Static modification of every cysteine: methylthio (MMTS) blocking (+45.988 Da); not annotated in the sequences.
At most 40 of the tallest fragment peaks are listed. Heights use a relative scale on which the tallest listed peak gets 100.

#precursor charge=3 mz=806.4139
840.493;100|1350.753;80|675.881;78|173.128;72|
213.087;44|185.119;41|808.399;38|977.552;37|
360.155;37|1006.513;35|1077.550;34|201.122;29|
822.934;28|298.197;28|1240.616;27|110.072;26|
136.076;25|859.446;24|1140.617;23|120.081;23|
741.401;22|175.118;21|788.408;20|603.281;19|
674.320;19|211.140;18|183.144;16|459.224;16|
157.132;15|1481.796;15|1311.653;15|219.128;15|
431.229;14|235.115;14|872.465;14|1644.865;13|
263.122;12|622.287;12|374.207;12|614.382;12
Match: SLNPDFVYMPIYHPEAALIAR
Assignment confidence: fairly high
Modifications: none
Formula: C113H169N27O30S
Calculated mass: 2416.2249 Da
Mass error: -2.1 ppm
Share of listed intensity explained: 68%
Ion assignments: 840.493 = y8 | 1350.753 = y12 | 675.881 = y12++ | 173.128 = a2 | 213.087 = internal-PD | 977.552 = y9 | 360.155 = internal-PDF | 1077.550 = b19-H2O++ | 201.122 = b2 | 822.934 = y14++ | 110.072 = H immonium | 136.076 = Y immonium | 1140.617 = y10 | 120.081 = F immonium | 741.401 = y13++ | 175.118 = y1 | 674.320 = b6 | 459.224 = internal-PDFV | 1481.796 = y13 | 872.465 = y15++ | 1644.865 = y14 | 622.287 = internal-PDFVY | 374.207 = internal-PIY

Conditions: Species: Campylobacter jejuni subsp. jejuni 81116. Experimental condition: strain: 81116; genome: CP000814; material: cells; extract: periplasmic proteins (osmotic shock, TCA precipitation); medium: BHI with 5% fetal bovine serum; time: 16-18 h; setting: microaerobic, 37 °C. Protease used: trypsin. MS used: Q Exactive.